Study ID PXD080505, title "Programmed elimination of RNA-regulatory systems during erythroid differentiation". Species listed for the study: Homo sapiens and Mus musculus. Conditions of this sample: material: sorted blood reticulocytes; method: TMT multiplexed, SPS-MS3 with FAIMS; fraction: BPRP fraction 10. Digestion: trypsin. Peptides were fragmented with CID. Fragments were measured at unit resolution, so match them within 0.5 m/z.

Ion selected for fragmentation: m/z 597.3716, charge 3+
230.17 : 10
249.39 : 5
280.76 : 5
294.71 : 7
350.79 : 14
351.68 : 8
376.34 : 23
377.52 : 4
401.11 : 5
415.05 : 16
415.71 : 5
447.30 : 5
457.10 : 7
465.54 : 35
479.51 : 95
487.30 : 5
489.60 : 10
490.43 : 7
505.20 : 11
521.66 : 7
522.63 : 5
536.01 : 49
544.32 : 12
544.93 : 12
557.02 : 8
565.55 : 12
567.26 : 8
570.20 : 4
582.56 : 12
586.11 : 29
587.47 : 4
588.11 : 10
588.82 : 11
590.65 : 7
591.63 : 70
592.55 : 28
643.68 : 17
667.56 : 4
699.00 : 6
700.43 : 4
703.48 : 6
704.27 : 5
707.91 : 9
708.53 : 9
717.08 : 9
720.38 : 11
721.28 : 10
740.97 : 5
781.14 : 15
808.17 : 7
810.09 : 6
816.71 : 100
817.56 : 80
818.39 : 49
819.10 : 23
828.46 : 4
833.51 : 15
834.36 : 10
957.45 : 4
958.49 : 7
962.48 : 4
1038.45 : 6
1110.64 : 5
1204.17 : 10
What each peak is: 350.79 is b2²⁺ | 376.34 is y1 | 377.52 is y1 iso1 | 415.05 is b3²⁺ | 479.51 is b4²⁺ | 487.30 is y2-H2O | 505.20 is y2 | 536.01 is b5²⁺ | 587.47 is b1 | 591.63 is prec-H2O³⁺ | 643.68 is b7²⁺ | 699.00 is b8-H2O²⁺ | 700.43 is b2 | 707.91 is b8²⁺ | 720.38 is y4 | 828.46 is b3 | 833.51 is y5 | 834.36 is y5 iso1 | 957.45 is b4 | 962.48 is y6
Matches: {"(+229.16)-K(+229.16)IQELQSEK(+229.16)": 0.99}
Formula: C71[13C]12H143N16[15N]3O23; Monoisotopic mass: 1789.0918 Da; Precursor error: +0.7 ppm; Backbone bonds with an ion: 7 of 8; From protein: Rho-associated protein kinase 1 (Rock1, P70335); Location: 877-885; Protein's organism: Mus musculus